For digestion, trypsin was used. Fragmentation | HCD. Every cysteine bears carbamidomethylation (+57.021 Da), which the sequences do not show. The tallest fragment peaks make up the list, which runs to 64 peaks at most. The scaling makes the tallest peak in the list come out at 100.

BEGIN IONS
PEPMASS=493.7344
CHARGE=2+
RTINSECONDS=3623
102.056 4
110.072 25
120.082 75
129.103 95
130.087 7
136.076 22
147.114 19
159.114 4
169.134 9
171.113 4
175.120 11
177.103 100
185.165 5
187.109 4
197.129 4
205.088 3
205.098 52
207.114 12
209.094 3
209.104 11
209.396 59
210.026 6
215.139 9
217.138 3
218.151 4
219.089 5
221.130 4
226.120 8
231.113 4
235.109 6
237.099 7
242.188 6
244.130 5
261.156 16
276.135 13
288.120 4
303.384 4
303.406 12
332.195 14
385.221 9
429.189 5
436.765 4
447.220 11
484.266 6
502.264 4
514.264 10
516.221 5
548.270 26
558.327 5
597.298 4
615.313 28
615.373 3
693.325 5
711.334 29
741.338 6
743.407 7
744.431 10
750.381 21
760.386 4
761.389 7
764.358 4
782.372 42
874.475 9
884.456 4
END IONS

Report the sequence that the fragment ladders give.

The 2+ precursor ion, m/z 493.7344, has neutral mass 985.454 Da.

With water plus a proton (19.018) as the starting point, the y ladder from the C-terminus reads:
y1 147.114: +128.096 = K
y2 261.156: +114.042 = N
y3 332.195: +71.039 = A
y4 447.220: +115.025 = D
y5 548.270: +101.050 = T
y6 711.334: +163.064 = Y
y7 782.372: +71.038 = A
Remainder from the last y ion to MH+: 204.09 = a gap that may be F + G (this step gives no order)

The b series goes from the N-terminus, and its starting value is a proton (1.007):
b2 205.098: +204.091 = a gap that may be F + G (this step gives no order)
b3 276.135: +71.037 = A

These steps get as far as <204.091>AYTDANK, leaving the gaps open.

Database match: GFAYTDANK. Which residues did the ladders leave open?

GF weighs 204.090, for the gap of 204.091.
Its calculated mass is 985.451 Da, and the precursor gives 985.454.

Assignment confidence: near certain
Fragment matches: y(1) = 147.114, y(2) = 261.156, y(3) = 332.195, y(4) = 447.220, y(5) = 548.270, y(6) = 711.334, y(7) = 782.372, b(2) = 205.098, b(3) = 276.135, y(1)-H2O = 129.103, y(1)-NH3 = 130.087, y(2)-NH3 = 244.130, y(6)-H2O = 693.325, y(7)-H2O = 764.358, a(2) = 177.103, internal-AY-CO = 207.114, internal-AY = 235.109, internal-TDA = 288.120, imm F = 120.082, imm Y = 136.076